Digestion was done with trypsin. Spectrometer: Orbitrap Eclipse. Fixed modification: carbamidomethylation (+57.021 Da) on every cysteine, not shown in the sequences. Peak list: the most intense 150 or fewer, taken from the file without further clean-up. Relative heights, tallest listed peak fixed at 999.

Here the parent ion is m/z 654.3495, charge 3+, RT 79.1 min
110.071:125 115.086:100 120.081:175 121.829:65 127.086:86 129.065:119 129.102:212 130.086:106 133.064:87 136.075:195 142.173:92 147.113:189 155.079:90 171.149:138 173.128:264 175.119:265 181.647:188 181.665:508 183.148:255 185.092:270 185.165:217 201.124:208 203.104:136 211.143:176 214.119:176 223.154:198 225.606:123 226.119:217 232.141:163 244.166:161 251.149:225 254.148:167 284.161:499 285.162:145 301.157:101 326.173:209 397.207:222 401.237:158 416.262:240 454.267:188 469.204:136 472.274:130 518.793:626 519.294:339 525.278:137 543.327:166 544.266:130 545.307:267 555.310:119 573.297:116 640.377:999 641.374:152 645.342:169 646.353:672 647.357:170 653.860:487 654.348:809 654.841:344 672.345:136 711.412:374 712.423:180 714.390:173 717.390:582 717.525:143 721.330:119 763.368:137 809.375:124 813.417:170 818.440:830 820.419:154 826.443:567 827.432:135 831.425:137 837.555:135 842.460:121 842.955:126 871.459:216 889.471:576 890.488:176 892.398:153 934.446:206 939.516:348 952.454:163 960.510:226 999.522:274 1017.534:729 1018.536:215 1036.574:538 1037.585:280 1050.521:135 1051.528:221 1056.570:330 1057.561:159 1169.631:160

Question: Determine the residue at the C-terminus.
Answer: Arginine, i.e. R.

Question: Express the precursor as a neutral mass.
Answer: 1960.027 Da, found by subtracting 1.00728 from the m/z and multiplying the difference by 3.

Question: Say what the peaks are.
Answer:
mz,ion
175.119,y1
232.141,y2
416.262,y4
545.307,y5
646.353,y6
717.390,y7
818.440,y8
889.471,y9
960.510,y10
1017.534,y11
203.104,b2
401.237,b4
472.274,b5
831.425,b10
871.459,y9-H2O
999.522,y11-H2O
1169.631,y13-H2O
672.345,y15-H2O(2+)
185.092,b2-H2O
284.161,b3-H2O
454.267,b5-H2O
813.417,b10-H2O
654.348,precursor(3+)
285.162,b3-H2O isotope
647.357,y6 isotope
1018.536,y11 isotope

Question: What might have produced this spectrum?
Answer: TTVVAGASSGIGAATATELAGR
Estimated probability: 0.99

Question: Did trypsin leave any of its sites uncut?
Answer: The peptide contains none.

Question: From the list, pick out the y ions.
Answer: y1, y2, y4, y5, y6, y7, y8, y9, y10 and y11.